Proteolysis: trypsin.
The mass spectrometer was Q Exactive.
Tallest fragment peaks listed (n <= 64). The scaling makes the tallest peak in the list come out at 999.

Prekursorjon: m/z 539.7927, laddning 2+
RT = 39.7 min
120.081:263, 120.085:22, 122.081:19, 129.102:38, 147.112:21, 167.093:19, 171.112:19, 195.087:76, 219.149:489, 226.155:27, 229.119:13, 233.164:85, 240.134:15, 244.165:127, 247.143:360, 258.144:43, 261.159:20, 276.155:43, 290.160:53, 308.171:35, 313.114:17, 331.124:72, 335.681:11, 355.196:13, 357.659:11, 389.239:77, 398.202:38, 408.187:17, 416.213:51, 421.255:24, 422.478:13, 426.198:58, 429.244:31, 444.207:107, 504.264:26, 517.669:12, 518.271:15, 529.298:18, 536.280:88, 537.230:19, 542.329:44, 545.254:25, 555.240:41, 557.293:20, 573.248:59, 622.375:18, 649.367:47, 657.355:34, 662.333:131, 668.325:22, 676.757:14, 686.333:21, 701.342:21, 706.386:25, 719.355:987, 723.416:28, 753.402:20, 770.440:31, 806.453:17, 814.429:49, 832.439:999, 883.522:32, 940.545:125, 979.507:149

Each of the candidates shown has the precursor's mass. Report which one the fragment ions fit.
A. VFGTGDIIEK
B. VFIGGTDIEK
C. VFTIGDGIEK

Answer: B
Compare the matched b and y ions: 6 for A, 9 for B and 6 for C.

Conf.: 99%
Peaks accounted for: y8 (832.439), y7 (719.355), a2 (219.149), b2 (247.143), immonium F (120.081), y9 (979.507), y6 (662.333), internal-FI-CO (233.164), y3 (389.239), internal-GGTD (331.124), y8-H2O (814.429), y2 (276.155), y2-H2O (258.144), y1-H2O (129.102), y4 (504.264), y1 (147.112), y7-H2O (701.342), internal-FI (261.159), internal-IG (171.112), internal-DI (229.119)